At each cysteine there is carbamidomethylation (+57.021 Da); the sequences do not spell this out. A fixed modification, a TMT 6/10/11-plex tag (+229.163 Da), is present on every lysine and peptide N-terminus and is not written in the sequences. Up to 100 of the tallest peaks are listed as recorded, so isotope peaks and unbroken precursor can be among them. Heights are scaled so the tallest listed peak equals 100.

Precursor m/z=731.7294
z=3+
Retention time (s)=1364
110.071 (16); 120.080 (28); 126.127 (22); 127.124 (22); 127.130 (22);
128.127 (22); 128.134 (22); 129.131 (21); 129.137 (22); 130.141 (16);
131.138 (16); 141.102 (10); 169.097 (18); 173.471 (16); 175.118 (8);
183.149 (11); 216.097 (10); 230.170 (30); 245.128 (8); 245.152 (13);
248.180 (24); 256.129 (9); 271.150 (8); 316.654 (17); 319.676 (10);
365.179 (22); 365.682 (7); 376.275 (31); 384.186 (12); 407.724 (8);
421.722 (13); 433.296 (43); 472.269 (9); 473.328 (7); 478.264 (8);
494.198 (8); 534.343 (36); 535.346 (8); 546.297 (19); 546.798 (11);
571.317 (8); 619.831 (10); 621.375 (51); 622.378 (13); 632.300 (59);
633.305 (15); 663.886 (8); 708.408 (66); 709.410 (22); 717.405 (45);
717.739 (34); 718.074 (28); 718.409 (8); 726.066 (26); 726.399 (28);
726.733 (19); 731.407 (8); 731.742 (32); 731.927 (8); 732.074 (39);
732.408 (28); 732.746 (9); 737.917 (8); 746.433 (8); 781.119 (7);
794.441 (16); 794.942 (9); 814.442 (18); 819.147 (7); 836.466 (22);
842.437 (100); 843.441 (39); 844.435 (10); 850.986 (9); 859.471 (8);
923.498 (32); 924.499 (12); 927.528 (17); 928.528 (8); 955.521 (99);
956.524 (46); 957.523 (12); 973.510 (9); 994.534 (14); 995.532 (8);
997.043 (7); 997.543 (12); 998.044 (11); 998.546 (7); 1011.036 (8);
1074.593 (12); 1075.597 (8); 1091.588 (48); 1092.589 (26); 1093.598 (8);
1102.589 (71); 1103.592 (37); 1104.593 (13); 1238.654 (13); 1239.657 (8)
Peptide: NQCPLIFPASQSSTGK - high
Modified residues: only the fixed ones; Molecular formula: C90[13C]8H159N23[15N]2O29S; Calculated mass: 2192.1665 Da; Precursor mass error: -0.1 ppm; Protein match: Serine-type peptidase-like protein (CTHT_0045610, G0S9E9); Neutral mass: 2192.166 Da; Residues the ladder does not order: N1-Q2, P4-L5
Annotated peaks: 120.080 -> Imm-F | 126.127 -> tag reporter | 127.124 -> tag reporter | 127.130 -> tag reporter | 128.127 -> tag reporter | 128.134 -> tag reporter | 129.131 -> tag reporter | 129.137 -> tag reporter | 130.141 -> tag reporter | 131.138 -> tag reporter | 141.102 -> internal PA-CO | 169.097 -> internal PA | 216.097 -> internal SQ | 230.170 -> cleaved tag | 245.128 -> internal FP | 256.129 -> internal PAS | 376.275 -> y1 | 384.186 -> internal PASQ | 433.296 -> y2 | 472.269 -> b2 | 534.343 -> y3 | 535.346 -> y3 13C | 546.297 -> y9 2+ | 546.798 -> y9 2+ 13C | 619.831 -> y10 2+ | 621.375 -> y4 | 622.378 -> y4 13C | 632.300 -> b3 | 633.305 -> b3 13C | 708.408 -> y5 | 709.410 -> y5 13C | 814.442 -> a5 | 836.466 -> y6 | 842.437 -> b5 | 843.441 -> b5 13C | 923.498 -> y7 | 924.499 -> y7 13C | 927.528 -> a6 | 928.528 -> a6 13C | 955.521 -> b6 | 956.524 -> b6 13C | 957.523 -> b6 13C2 | 994.534 -> y8 | 995.532 -> y8 13C | 1074.593 -> a7 | 1075.597 -> a7 13C | 1091.588 -> y9 | 1092.589 -> y9 13C | 1093.598 -> y9 13C2 | 1102.589 -> b7 | 1103.592 -> b7 13C | 1104.593 -> b7 13C2 | 1238.654 -> y10 | 1239.657 -> y10 13C

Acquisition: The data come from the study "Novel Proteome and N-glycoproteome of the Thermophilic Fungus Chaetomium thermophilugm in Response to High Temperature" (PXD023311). The sample originates from Thermochaetoides thermophila. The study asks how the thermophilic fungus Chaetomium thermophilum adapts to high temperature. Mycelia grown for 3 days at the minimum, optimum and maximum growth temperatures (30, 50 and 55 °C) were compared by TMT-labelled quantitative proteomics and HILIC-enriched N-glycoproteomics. Conditions of this sample: strain: CGMCC 3.17990; material: mycelium; medium: CCM medium; time: 3 days growth; temperature: 30, 50 and 55 °C mixed in one TMT set; fraction: 3. The protein sample was treated with trypsin for digestion. Measured on Q Exactive Plus (HCD).